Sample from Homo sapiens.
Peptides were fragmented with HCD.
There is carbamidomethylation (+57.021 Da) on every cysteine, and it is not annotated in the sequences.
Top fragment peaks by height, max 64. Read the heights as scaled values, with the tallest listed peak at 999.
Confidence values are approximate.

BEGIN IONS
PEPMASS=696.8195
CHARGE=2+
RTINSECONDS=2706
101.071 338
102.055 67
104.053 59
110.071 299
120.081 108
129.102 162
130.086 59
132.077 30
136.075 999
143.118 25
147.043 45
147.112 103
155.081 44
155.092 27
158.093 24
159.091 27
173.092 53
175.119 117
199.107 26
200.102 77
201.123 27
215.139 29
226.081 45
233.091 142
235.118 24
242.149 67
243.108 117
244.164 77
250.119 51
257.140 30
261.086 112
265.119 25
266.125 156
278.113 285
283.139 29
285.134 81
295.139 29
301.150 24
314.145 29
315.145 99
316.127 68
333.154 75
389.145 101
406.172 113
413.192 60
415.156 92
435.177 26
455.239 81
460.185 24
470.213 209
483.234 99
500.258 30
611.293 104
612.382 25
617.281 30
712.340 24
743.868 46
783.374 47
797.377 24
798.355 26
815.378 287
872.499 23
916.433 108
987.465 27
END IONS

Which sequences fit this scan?
YNQATPTFHQW - near certain

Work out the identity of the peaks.
  101.071 Imm-Q
  110.071 Imm-H
  120.081 Imm-F
  136.075 Imm-Y
  155.081 AT-18 internal
  159.091 Imm-W
  173.092 AT internal
  199.107 TP internal
  200.102 QA internal
  243.108 NQ internal
  250.119 a2
  257.140 FH-28 internal
  261.086 b2-17
  266.125 HQ internal
  278.113 b2
  283.139 QAT-18 internal
  285.134 FH internal
  301.150 QAT internal
  314.145 NQA internal
  315.145 y2-18
  316.127 y2-17
  333.154 y2
  389.145 b3-17
  406.172 b3
  413.192 FHQ internal
  460.185 b4-17
  470.213 y3
  483.234 PTFH internal
  611.293 PTFHQ internal
  617.281 y4
  797.377 y6-18
  798.355 y6-17
  815.378 y6
  916.433 y7
  987.465 y8

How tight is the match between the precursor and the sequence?
The calculated m/z is 696.8202, so the error is -1.0 ppm.

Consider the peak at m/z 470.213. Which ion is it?
The annotation at m/z 470.213 is y3, which stands for the last 3 residues (HQW), charge 1+.

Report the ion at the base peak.
The peak at m/z 136.075 is the ion Imm-Y, which here means the immonium ion of tyrosine.